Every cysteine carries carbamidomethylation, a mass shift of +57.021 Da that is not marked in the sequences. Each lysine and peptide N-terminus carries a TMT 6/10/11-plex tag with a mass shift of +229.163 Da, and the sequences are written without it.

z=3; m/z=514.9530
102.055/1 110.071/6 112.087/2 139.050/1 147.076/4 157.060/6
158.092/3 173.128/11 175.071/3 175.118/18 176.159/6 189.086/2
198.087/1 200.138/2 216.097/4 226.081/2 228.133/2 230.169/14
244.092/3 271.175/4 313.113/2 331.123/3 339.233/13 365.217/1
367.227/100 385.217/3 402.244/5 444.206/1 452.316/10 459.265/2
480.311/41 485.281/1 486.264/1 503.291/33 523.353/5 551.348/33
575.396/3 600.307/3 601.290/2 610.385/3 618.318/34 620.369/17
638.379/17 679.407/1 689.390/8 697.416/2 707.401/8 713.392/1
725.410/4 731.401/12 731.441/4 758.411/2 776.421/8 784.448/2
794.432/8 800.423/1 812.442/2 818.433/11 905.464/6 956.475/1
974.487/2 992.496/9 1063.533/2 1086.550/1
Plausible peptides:
#1 HIASSSLDTNIR [confident]
PTMs: only the fixed ones
Molecular formula: C62[13C]4H112N19[15N]O22
Calculated mass: 1541.8365 Da
Precursor error: +0.5 ppm
Share of listed intensity explained: 89%
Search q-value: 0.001
Source protein: Actin-interacting protein 1 (NEMVEDRAFT_v1g164461, A7RZB4)
Species: Nematostella vectensis
Measured neutral mass: 1541.837 Da
Assigned peaks:
110.071	Imm-H
112.087	Imm-R-NH3
147.076	internal SS-CO
157.060	internal SS-H2O
158.092	y1-NH3
175.071	internal SS
175.118	y1
198.087	internal TN-H2O
200.138	internal NI-CO
216.097	internal TN
228.133	internal NI
230.169	tag ion
271.175	y2-NH3
313.113	internal DTN-H2O
331.123	internal DTN
339.233	a1
367.227	b1
385.217	y3-NH3
402.244	y3
444.206	internal LDTN
452.316	a2
480.311	b2
485.281	y4-H2O
486.264	y4-NH3
503.291	y4
523.353	a3
551.348	b3
600.307	y5-H2O
601.290	y5-NH3
610.385	a4
618.318	y5
620.369	b4-H2O
638.379	b4
697.416	a5
707.401	b5-H2O
713.392	y6-H2O
725.410	b5
731.401	y6
784.448	a6
794.432	b6-H2O
800.423	y7-H2O
812.442	b6
818.433	y7
905.464	y8
974.487	y9-H2O
992.496	y9
1063.533	y10

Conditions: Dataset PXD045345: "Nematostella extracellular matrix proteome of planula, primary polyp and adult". The biological source of the sample is Nematostella vectensis. Conditions of this sample: material: decellularized mesoglea (extracellular matrix). Digested with trypsin. Analysis was carried out on Q Exactive.